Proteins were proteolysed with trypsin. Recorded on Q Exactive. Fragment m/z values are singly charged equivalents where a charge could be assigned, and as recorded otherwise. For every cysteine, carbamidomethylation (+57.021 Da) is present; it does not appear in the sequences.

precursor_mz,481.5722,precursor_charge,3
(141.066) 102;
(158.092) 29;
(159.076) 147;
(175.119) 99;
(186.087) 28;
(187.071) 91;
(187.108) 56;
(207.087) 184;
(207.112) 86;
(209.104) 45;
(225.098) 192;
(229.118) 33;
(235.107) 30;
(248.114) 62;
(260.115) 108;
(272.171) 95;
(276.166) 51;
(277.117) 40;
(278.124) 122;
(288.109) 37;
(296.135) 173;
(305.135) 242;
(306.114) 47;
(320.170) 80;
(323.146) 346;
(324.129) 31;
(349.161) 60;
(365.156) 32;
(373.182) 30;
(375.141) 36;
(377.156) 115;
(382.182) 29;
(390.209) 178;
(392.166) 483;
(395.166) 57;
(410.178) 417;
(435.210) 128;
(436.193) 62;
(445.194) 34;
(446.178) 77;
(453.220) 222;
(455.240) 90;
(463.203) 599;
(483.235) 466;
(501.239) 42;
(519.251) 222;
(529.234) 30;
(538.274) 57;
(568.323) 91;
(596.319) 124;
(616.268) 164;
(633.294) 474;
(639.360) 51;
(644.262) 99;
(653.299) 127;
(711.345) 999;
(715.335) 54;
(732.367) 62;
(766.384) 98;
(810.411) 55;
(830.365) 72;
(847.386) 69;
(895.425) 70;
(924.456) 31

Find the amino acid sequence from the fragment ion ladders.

The precursor is at m/z 481.5722, its charge is 3+, and its neutral mass is 1441.695 Da.

Beginning at water plus a proton (19.018), read the y ions from the C-terminus:
y1 175.119: +156.101 = R
y2 276.166: +101.047 = T
y3 390.209: +114.043 = N
y4 519.251: +129.042 = E
y5 633.294: +114.043 = N
y6 732.367: +99.073 = V
y7 847.386: +115.019 = D
Remainder from the last y ion to MH+: 595.32 = an open gap

Take a proton (1.007) as the start and read the b series from the N-terminus:
b2 320.170: +319.163 = maybe R + Y; order not shown
b3 483.235: +163.065 = Y
b4 596.319: +113.084 = L/I
b5 711.345: +115.026 = D
b6 810.411: +99.066 = V
b7 924.456: +114.045 = N

Together the steps give [319.163]YLDVNENTR, with each open stretch written as its mass. Each L may be isoleucine.

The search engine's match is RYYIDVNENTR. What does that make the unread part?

The gap of 319.163 is RY, calculated 319.164.
The whole peptide comes to 1441.695 Da, against 1441.695 measured.

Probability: 99%
Peak annotations:
711.345  b5
633.294  y5
483.235  b3
519.251  y4
390.209  y3
616.268  y5-17
596.319  b4
175.119  y1
568.323  a4
455.240  a3
320.170  b2
830.365  y7-17
847.386  y7
732.367  y6
810.411  b6
715.335  y6-17
276.166  y2
501.239  y4-18
924.456  b7
373.182  y3-17
158.092  y1-17